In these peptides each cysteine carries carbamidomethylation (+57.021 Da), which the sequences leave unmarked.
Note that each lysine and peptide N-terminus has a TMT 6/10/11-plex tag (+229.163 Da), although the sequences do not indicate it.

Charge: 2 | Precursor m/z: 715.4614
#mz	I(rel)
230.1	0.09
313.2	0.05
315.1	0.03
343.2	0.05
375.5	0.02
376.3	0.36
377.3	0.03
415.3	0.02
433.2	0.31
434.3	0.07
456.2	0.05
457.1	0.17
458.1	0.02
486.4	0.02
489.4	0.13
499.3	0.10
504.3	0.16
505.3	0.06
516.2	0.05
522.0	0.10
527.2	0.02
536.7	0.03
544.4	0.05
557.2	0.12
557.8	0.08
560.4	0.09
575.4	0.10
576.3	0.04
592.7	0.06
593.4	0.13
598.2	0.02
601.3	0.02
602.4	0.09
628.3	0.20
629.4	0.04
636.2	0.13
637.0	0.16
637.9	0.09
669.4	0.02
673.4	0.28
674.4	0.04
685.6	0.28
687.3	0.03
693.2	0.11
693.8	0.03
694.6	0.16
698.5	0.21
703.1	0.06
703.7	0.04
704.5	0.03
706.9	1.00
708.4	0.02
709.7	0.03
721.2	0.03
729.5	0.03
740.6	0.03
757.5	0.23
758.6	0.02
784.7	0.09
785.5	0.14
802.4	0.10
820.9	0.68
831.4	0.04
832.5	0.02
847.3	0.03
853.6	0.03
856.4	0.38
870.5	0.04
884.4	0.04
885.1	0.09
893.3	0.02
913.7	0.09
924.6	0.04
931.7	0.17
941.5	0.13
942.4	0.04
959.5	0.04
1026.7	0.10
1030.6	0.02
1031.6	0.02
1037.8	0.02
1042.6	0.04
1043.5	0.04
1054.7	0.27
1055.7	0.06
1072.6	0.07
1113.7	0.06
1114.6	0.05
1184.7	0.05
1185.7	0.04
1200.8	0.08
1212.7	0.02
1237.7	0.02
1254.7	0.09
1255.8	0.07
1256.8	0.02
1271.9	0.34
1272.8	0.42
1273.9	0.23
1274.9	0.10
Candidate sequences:
- LREELAIK: confident
Modified residues: only the fixed ones | Calculated mass: 1428.9070 Da | Error: +0.9 ppm | Intensity explained: 36% | From protein: Golgin subfamily A member 3 (GOLGA3, Q08378)
Ion assignments: a1 at 315.1 | b1 at 343.2 | y1 at 376.3 | y1 13C at 377.3 | y2 at 489.4 | b2 at 499.3 | y3 at 560.4 | b3 at 628.3 | b3 13C at 629.4 | y4 at 673.4 | y4 13C at 674.4 | parent-H2O^2+ at 706.9 | b4 at 757.5 | b4 13C at 758.6 | y5-NH3 at 785.5 | y5 at 802.4 | b5-NH3 at 853.6 | b5 at 870.5 | a6 or y6-H2O at 913.7 | b6-NH3 at 924.6 | y6 at 931.7 | b6 at 941.5 | b6 13C at 942.4 | a7 at 1026.7 | b7-NH3 at 1037.8 | b7 at 1054.7 | b7 13C at 1055.7

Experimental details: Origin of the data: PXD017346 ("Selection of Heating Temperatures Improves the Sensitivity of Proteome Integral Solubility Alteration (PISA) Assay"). Organism(s): Homo sapiens. Recorded for this sample: material: cell line lysate. The protein sample was treated with trypsin for digestion. Setup: Orbitrap Fusion, CID. Fragment tolerance: 0.5 m/z.